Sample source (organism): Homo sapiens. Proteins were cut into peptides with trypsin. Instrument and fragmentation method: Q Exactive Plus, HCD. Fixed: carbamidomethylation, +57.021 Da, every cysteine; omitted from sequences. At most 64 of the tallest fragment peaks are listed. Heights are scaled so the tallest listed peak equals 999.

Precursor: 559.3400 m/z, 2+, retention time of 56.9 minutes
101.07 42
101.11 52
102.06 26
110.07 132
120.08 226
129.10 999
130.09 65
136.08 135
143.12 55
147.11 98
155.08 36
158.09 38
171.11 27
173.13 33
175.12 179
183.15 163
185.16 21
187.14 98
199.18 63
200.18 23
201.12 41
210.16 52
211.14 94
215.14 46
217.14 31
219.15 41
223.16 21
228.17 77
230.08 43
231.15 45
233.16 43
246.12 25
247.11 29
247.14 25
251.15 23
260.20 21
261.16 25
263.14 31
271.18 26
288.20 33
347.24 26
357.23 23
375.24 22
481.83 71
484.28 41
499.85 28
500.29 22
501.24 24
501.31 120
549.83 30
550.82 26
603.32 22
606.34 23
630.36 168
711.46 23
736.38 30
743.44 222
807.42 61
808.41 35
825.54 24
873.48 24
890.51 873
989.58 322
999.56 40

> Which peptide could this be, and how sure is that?
KVFLENVIR (firm, 99%)

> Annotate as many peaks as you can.
101.11,a1
102.06,immonium E
120.08,immonium F
158.09,y1-NH3
175.12,y1
200.18,a2
210.16,b2-H2O
211.14,b2-NH3
219.15,internal VF-CO
228.17,b2
233.16,internal FL-CO
247.14,internal VF
261.16,internal FL
271.18,y2-NH3
288.20,y2
357.23,b3-H2O
375.24,b3
484.28,y4-NH3
501.31,y4
550.82,p-NH3 2+
630.36,y5
743.44,y6
873.48,y7-NH3
890.51,y7
989.58,y8

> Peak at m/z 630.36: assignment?
At m/z 630.36 the ion is y5, which denotes the last 5 residues (ENVIR), charge 1+.

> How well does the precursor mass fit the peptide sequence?
The mass error is -0.1 ppm, as the calculated m/z is 559.3400.